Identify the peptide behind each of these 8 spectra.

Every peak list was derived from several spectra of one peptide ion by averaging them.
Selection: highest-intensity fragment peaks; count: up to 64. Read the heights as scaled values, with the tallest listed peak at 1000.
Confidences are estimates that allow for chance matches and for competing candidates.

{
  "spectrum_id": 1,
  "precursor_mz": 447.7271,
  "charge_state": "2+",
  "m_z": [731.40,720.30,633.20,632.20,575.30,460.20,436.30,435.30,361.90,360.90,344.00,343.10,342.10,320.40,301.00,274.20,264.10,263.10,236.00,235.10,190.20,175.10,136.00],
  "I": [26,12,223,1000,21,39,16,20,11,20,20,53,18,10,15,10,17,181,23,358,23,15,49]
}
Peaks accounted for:
| m/z | ion |
|---|---|
| 175.10 | y1 |
| 274.20 | y2 |
| 460.20 | y3 |
| 575.30 | y4 |
| 632.20 | y5 |
| 731.40 | y6 |
| 263.10 | b2 |
| 435.30 | b4 |
| 720.30 | b6 |
| 235.10 | a2 |
| 633.20 | y5 iso1 |
First choice: YVGDWVR (prob. 99%)
Molecular formula: C42H59N11O11

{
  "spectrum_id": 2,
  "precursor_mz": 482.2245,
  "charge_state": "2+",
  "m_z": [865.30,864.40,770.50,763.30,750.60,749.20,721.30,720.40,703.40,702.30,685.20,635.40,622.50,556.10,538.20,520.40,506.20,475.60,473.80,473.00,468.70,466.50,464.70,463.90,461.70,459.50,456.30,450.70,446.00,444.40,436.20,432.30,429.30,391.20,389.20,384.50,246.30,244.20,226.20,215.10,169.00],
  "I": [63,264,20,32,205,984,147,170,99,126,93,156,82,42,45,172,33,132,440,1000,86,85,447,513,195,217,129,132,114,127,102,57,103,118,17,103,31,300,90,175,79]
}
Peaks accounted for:
| m/z | ion |
|---|---|
| 244.20 | y2 |
| 391.20 | y3 |
| 520.40 | y4 |
| 635.40 | y5 |
| 749.20 | y6 |
| 864.40 | y7 |
| 215.10 | b2 |
| 444.40 | b4 |
| 720.40 | b6 |
| 226.20 | y2-H2O |
| 556.10 | b5-NH3 |
| 702.30 | b6-H2O |
| 473.00 | parent-H2O^2 |
| 865.30 | y7 iso1 |
First choice: VDNDEFPK (prob. 99%)
Molecular formula: C42H62N10O16

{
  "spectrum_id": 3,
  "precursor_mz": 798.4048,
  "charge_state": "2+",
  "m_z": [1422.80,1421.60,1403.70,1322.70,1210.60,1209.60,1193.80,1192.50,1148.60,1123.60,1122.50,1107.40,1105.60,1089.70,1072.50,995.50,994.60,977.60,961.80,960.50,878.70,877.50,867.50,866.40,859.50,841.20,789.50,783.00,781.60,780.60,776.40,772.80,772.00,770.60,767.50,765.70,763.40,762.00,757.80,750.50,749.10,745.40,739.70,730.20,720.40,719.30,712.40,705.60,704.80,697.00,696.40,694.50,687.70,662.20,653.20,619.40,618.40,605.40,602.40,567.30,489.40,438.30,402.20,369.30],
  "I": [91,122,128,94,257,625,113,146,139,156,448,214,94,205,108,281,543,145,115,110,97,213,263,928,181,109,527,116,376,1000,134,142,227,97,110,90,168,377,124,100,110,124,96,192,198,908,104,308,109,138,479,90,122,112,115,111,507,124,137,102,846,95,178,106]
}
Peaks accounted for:
| m/z | ion |
|---|---|
| 402.20 | y3 |
| 489.40 | y4 |
| 618.40 | y5 |
| 719.30 | y6 |
| 866.40 | y7 |
| 994.60 | y8 |
| 1122.50 | y9 |
| 1209.60 | y10 |
| 605.40 | y10^2 |
| 1322.70 | y11 |
| 705.60 | y12^2 |
| 749.10 | y13^2 |
| 602.40 | b6 |
| 730.20 | b7 |
| 877.50 | b8 |
| 1107.40 | b10 |
| 1421.60 | b13 |
| 1192.50 | y10-NH3 |
| 369.30 | b4-H2O |
| 712.40 | b7-H2O |
| 859.50 | b8-H2O |
| 960.50 | b9-H2O |
| 1403.70 | b13-H2O |
| 789.50 | parent-H2O^2 |
| 619.40 | y5 iso1 |
| 720.40 | y6 iso1 |
| 867.50 | y7 iso1 |
| 995.50 | y8 iso1 |
| 1123.60 | y9 iso1 |
| 1210.60 | y10 iso1 |
First choice: VSSLSQQFTESNLR (prob. 99%)
Molecular formula: C67H110N20O25

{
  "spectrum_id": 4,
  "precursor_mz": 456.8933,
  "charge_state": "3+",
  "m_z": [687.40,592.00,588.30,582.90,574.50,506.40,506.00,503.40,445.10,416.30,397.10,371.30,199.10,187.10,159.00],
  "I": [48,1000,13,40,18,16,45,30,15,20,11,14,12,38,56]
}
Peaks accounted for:
| m/z | ion |
|---|---|
| 687.40 | y6 |
| 506.00 | y8^2 |
| 592.00 | y10^2 |
| 187.10 | b2 |
| 582.90 | y10-H2O^2 |
First choice: SVGDWHSTQPVR (prob. 90%)
Molecular formula: C59H89N19O19

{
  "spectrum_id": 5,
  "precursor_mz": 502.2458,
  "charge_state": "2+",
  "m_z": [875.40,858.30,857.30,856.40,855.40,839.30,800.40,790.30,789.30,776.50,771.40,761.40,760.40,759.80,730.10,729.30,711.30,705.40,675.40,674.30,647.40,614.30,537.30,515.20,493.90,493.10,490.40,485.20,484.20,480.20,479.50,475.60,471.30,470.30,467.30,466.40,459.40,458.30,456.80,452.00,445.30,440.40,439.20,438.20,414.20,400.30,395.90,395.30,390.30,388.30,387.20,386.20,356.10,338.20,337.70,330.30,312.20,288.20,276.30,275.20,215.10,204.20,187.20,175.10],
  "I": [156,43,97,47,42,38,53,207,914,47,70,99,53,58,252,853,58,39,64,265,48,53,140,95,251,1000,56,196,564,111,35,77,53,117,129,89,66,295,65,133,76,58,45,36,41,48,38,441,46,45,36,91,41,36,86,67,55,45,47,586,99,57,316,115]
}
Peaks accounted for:
| m/z | ion |
|---|---|
| 204.20 | y2 |
| 275.20 | y3 |
| 390.30 | y4 |
| 537.30 | y5 |
| 674.30 | y6 |
| 337.70 | y6^2 |
| 789.30 | y7 |
| 395.30 | y7^2 |
| 452.00 | y8^2 |
| 215.10 | b2 |
| 467.30 | b4 |
| 614.30 | b5 |
| 729.30 | b6 |
| 800.40 | b7 |
| 857.30 | b8 |
| 771.40 | y7-H2O |
| 386.20 | y7-H2O^2 |
| 312.20 | b3-H2O |
| 711.30 | b6-H2O |
| 839.30 | b8-H2O |
| 187.20 | a2 |
| 439.20 | a4 |
| 493.10 | parent-H2O^2 |
| 675.40 | y6 iso1 |
| 790.30 | y7 iso1 |
| 858.30 | b8 iso1 |
First choice: TIDHFDAGK (prob. 99%)
Molecular formula: C44H66N12O15

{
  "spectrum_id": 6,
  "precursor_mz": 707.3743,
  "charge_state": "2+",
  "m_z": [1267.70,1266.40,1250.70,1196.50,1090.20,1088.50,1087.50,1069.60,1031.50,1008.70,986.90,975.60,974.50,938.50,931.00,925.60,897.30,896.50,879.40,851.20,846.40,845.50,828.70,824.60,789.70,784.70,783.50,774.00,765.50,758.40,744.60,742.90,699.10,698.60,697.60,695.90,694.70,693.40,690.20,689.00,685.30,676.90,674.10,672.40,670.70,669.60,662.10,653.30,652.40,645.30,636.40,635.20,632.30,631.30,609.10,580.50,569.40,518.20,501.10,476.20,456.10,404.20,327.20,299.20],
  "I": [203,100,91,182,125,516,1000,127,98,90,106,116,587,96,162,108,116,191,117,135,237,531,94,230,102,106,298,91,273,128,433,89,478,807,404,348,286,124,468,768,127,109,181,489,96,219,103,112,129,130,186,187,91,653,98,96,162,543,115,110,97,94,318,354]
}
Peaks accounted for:
| m/z | ion |
|---|---|
| 404.20 | y3 |
| 518.20 | y4 |
| 631.30 | y5 |
| 744.60 | y6 |
| 845.50 | y7 |
| 974.50 | y8 |
| 1087.50 | y9 |
| 1250.70 | y10 |
| 327.20 | b2 |
| 569.40 | b4 |
| 783.50 | b6 |
| 896.50 | b7 |
| 1196.50 | b9 |
| 1267.70 | b10 |
| 1069.60 | y9-H2O |
| 652.40 | b5-H2O |
| 765.50 | b6-H2O |
| 299.20 | a2 |
| 698.60 | parent-H2O^2 |
| 632.30 | y5 iso1 |
| 846.40 | y7 iso1 |
| 975.60 | y8 iso1 |
| 1088.50 | y9 iso1 |
First choice: YYLETLLNWAK (prob. 99%)
Molecular formula: C69H100N14O18

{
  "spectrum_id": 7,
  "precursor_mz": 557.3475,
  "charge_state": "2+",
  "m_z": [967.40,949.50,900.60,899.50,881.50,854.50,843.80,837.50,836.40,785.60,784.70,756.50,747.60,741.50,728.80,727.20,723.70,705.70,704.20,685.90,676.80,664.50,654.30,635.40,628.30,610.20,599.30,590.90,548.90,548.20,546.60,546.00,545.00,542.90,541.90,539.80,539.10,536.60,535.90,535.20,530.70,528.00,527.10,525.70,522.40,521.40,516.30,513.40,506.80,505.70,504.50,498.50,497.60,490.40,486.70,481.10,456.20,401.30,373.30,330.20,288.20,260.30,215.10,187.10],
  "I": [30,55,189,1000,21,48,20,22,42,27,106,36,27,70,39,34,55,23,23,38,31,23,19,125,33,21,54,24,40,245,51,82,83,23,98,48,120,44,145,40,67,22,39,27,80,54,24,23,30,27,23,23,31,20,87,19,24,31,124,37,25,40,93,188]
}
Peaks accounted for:
| m/z | ion |
|---|---|
| 260.30 | y2 |
| 373.30 | y3 |
| 784.70 | y7 |
| 899.50 | y8 |
| 215.10 | b2 |
| 330.20 | b3 |
| 628.30 | b6 |
| 741.50 | b7 |
| 854.50 | b8 |
| 881.50 | y8-H2O |
| 836.40 | b8-H2O |
| 949.50 | b9-H2O |
| 187.10 | a2 |
| 548.20 | parent-H2O^2 |
| 785.60 | y7 iso1 |
| 900.60 | y8 iso1 |
First choice: TLDGQLLILK (prob. 99%)
Molecular formula: C51H92N12O15

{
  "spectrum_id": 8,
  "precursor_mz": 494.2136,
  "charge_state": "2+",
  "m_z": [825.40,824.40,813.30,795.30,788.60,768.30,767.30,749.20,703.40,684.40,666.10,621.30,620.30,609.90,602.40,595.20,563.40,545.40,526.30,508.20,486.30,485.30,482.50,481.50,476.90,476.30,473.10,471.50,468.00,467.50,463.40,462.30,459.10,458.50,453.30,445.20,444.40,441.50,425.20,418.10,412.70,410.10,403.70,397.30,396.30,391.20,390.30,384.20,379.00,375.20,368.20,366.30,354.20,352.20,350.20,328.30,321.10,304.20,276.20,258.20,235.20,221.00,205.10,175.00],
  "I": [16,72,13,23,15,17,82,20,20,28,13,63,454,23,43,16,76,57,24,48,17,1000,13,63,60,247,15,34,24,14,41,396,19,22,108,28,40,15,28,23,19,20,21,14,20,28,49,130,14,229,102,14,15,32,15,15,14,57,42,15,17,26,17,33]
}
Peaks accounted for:
| m/z | ion |
|---|---|
| 304.20 | y2 |
| 375.20 | y3 |
| 462.30 | y4 |
| 563.40 | y5 |
| 620.30 | y6 |
| 767.30 | y7 |
| 384.20 | y7^2 |
| 824.40 | y8 |
| 221.00 | b2 |
| 368.20 | b3 |
| 425.20 | b4 |
| 526.30 | b5 |
| 684.40 | b7 |
| 545.40 | y5-H2O |
| 602.40 | y6-H2O |
| 508.20 | b5-H2O |
| 795.30 | b8-H2O |
| 485.30 | parent-H2O^2 |
| 463.40 | y4 iso1 |
| 621.30 | y6 iso1 |
| 768.30 | y7 iso1 |
| 825.40 | y8 iso1 |
First choice: YGM[Oxidation]GTSAER (prob. 99%)
Molecular formula: C39H62N12O16S

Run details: The specimen is from Schizosaccharomyces pombe. Fragmentation was done with CID. Fragment m/z values are accurate only to about 0.5.